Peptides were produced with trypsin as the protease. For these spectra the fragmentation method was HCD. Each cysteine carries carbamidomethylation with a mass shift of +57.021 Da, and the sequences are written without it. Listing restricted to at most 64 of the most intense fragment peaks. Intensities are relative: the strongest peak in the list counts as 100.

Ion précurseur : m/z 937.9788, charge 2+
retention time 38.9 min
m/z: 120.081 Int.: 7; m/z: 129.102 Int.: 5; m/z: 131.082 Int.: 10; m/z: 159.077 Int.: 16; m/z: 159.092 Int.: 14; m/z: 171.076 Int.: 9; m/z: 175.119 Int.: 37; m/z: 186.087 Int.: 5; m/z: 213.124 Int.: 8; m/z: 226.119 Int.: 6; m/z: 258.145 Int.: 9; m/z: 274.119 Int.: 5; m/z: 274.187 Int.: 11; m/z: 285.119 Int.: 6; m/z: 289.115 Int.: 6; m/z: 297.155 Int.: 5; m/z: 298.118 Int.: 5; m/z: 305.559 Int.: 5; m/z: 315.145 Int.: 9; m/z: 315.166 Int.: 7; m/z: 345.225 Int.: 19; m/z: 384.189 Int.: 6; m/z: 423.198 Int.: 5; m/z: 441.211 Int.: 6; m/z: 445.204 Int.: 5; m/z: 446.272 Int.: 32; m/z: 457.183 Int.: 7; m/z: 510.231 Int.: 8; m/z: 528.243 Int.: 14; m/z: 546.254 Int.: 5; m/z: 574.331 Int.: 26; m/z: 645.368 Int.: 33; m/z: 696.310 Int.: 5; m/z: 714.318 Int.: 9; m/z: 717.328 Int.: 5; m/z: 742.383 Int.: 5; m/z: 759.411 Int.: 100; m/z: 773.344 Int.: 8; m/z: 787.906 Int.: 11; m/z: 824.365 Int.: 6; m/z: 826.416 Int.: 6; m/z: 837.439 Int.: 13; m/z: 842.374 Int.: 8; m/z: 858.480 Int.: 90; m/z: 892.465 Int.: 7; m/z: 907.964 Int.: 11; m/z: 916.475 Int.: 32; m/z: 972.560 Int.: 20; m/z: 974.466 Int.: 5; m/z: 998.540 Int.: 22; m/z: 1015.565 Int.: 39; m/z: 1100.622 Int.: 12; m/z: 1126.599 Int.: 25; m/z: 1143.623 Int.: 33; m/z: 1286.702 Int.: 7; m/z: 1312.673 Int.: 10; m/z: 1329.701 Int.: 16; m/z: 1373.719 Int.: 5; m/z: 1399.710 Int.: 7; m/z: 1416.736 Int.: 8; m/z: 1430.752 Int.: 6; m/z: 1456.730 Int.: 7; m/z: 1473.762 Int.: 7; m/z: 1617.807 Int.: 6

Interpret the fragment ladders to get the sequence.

From precursor m/z 937.9788 and charge 2+, the neutral mass comes to 1873.943 Da.

Series: y; read from: C-terminus; start: water plus a proton (19.018):
y1 175.119: +156.101 = R
y2 274.187: +99.068 = V
y3 345.225: +71.038 = A
y4 446.272: +101.047 = T
y5 574.331: +128.059 = Q
y6 645.368: +71.037 = A
y7 759.411: +114.043 = N
y8 858.480: +99.069 = V
y9 1015.565: +157.085 = R(+0.98)
y10 1143.623: +128.058 = Q
y11 1329.701: +186.078 = W
y12 1416.736: +87.035 = S
y13 1473.762: +57.026 = G
y15 1617.807: +144.045 = perhaps G + S (order unknown)
From the final y ion to the whole peptide (MH+): 257.14 = perhaps E + K, or R + T (order unknown)

Reading from the N-terminal end, the b series starts at a proton (1.007):
b2 159.077: +158.070 = perhaps A + S, or G + T (order unknown)
b3 258.145: +99.068 = V
b4 315.166: +57.021 = G
b ion 546.254: +231.088 = unidentified residues

Between the cleavages of b 315.166 and y 1473.762, by the precursor mass: 87.03 = S

These singly charged ions give only part of the sequence: <gap 158.070>VGSGSWQR[+0.9840]VNAQTAVR.

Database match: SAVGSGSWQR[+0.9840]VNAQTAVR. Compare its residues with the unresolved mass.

- SA: calculated 158.069, observed 158.070
Peptide mass: 1873.939 Da (calculated).

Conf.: high
Explained peaks:
| m/z | ion |
|---|---|
| 175.119 | y1 |
| 274.187 | y2 |
| 345.225 | y3 |
| 446.272 | y4 |
| 574.331 | y5 |
| 645.368 | y6 |
| 759.411 | y7 |
| 858.480 | y8 |
| 1015.565 | y9 |
| 1143.623 | y10 |
| 1329.701 | y11 |
| 1416.736 | y12 |
| 1473.762 | y13 |
| 1617.807 | y15 |
| 159.077 | b2 |
| 258.145 | b3 |
| 315.166 | b4 |
| 546.254 | b7 |
| 742.383 | y7-NH3 |
| 998.540 | y9-NH3 |
| 1126.599 | y10-NH3 |
| 1312.673 | y11-NH3 |
| 1399.710 | y12-NH3 |
| 1456.730 | y13-NH3 |
| 297.155 | b4-H2O |
| 384.189 | b5-H2O |
| 441.211 | b6-H2O |
| 528.243 | b7-H2O |
| 714.318 | b8-H2O |
| 842.374 | b9-H2O |
| 131.082 | a2 |
| 186.087 | int(NA) |
| 274.119 | int(SW) |
| 289.115 | int(GSGS) |
| 315.145 | int(WQ) |
| 159.092 | immonium W |